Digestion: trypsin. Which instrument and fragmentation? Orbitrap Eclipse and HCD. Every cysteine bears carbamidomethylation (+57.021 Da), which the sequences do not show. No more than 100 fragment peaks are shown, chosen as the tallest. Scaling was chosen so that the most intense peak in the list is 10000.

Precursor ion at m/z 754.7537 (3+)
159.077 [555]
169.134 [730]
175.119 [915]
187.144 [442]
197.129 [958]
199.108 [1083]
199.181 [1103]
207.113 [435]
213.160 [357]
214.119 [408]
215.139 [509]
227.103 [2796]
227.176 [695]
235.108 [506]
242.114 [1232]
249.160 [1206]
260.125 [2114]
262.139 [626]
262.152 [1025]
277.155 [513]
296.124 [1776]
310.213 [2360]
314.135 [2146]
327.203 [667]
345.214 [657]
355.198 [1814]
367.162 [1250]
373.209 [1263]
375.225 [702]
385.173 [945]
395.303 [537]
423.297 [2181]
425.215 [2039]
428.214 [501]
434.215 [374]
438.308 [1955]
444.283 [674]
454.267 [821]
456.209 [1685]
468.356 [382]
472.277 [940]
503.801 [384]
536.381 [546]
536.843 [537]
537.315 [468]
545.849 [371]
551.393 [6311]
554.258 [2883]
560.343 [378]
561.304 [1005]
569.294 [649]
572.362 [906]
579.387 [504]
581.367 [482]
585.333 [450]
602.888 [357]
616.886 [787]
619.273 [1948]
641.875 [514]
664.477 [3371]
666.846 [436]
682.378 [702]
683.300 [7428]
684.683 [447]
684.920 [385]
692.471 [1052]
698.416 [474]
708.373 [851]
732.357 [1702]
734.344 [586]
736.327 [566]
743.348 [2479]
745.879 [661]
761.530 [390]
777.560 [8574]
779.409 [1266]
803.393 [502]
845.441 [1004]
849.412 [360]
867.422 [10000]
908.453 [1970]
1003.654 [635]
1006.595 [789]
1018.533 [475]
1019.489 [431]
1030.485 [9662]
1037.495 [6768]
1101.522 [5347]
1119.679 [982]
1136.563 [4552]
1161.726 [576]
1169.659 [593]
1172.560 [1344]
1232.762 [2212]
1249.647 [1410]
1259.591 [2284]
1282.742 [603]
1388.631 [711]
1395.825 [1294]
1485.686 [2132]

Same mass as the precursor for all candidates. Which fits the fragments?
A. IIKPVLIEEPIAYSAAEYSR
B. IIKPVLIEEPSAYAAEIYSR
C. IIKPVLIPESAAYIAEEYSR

Option C, IIKPVLIPESAAYIAEEYSR.

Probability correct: 0.99
Assignments: 169.134 -> b3-H2O++, 175.119 -> y1, 197.129 -> internal PV, 199.108 -> internal PE-CO, 199.181 -> a2, 207.113 -> internal AY-CO, 213.160 -> internal VL, 227.103 -> internal PE, 227.176 -> b2, 235.108 -> internal AY, 249.160 -> internal YI-CO, 262.152 -> y2, 277.155 -> internal YI, 296.124 -> internal PES-H2O, 310.213 -> internal PVL, 314.135 -> internal PES, 385.173 -> internal PESA, 423.297 -> internal PVLI, 425.215 -> y3, 434.215 -> y7++, 438.308 -> internal IKPV, 456.209 -> internal PESAA, 536.843 -> b10-H2O++, 545.849 -> b10++, 551.393 -> b5, 554.258 -> y4, 572.362 -> b11-H2O++, 581.367 -> b11++, 616.886 -> b12++, 619.273 -> internal PESAAY, 664.477 -> b6, 683.300 -> y5, 698.416 -> b13++, 734.344 -> y13-H2O++, 736.327 -> y6-H2O, 743.348 -> y13++, 777.560 -> b7, 849.412 -> y7-H2O, 867.422 -> y7, 1003.654 -> b9, 1018.533 -> y18++, 1030.485 -> y8, 1101.522 -> y9, 1161.726 -> b11, 1172.560 -> y10, 1232.762 -> b12, 1259.591 -> y11, 1388.631 -> y12, 1395.825 -> b13, 1485.686 -> y13
Likely co-fragmented peptide: TGTLVEEAFWIDK/2 at m/z 754.89, with 159.077 -> b2, 260.125 -> b3, 262.139 -> y2, 373.209 -> b4, 375.225 -> y3, 472.277 -> b5, 561.304 -> y4, 708.373 -> y5, 779.409 -> y6, 908.453 -> y7, 1037.495 -> y8, 1136.563 -> y9, 1249.647 -> y10